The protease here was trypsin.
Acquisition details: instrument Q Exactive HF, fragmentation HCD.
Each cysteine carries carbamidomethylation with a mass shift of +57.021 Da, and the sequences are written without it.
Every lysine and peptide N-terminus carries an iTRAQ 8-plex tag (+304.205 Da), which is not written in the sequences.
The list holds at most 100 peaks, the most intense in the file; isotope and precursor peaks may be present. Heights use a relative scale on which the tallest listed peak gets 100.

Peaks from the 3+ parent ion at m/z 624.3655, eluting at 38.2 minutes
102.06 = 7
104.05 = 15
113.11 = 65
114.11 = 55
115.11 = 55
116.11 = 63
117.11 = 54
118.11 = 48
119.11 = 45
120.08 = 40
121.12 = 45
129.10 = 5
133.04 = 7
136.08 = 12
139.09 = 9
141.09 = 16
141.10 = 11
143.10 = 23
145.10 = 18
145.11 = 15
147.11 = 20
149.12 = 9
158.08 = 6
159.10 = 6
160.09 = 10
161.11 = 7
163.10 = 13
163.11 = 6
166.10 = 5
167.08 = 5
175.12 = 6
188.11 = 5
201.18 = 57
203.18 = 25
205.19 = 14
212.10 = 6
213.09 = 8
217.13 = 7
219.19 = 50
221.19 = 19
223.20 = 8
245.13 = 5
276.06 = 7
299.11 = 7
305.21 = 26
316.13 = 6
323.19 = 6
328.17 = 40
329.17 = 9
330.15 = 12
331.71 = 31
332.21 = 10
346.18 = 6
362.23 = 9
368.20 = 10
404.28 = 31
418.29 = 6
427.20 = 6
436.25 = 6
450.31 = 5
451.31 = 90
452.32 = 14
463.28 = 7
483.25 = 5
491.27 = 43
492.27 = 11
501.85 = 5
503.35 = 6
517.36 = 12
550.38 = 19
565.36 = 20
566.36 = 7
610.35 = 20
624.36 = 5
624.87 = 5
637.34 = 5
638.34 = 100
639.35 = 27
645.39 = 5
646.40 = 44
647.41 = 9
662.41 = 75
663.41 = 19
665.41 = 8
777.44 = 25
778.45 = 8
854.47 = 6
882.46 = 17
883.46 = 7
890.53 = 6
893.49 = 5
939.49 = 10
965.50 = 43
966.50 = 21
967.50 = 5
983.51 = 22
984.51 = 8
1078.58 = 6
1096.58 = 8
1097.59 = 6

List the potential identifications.
GEFPFTIIPNK
Assignment confidence: 0.99

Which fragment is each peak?
102.06 = imm(E), 113.11 = tag reporter, 114.11 = tag reporter, 115.11 = tag reporter, 116.11 = tag reporter, 117.11 = tag reporter, 118.11 = tag reporter, 119.11 = tag reporter, 121.12 = tag reporter, 305.21 = cleaved tag, 323.19 = y3-NH3++, 328.17 = int(PFT-H2O), 329.17 = int(PFT-H2O) isotope, 331.71 = y3++, 346.18 = int(PFT), 362.23 = b1, 451.31 = y1, 452.32 = y1 isotope, 463.28 = a2, 491.27 = b2, 492.27 = b2 isotope, 565.36 = y2, 566.36 = y2 isotope, 610.35 = a3, 624.36 = prec+++, 638.34 = b3, 639.35 = b3 isotope, 662.41 = y3, 663.41 = y3 isotope, 854.47 = a5, 882.46 = b5, 883.46 = b5 isotope, 965.50 = b6-H2O, 966.50 = b6-H2O isotope, 967.50 = b6-H2O 2nd isotope, 983.51 = b6, 984.51 = b6 isotope, 1078.58 = b7-H2O

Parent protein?
non-specific serine/threonine protein kinase (kaiC, B0JQ11), residues 225 to 235.

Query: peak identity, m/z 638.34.
m/z: 638.34 | Ion: b3 | Description: the first 3 residues (GEF), charge 1+

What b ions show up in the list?
b1, b2, b3, b5 and b6.

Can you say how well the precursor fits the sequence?
The error is -3.6 ppm relative to the theoretical m/z of 624.3677.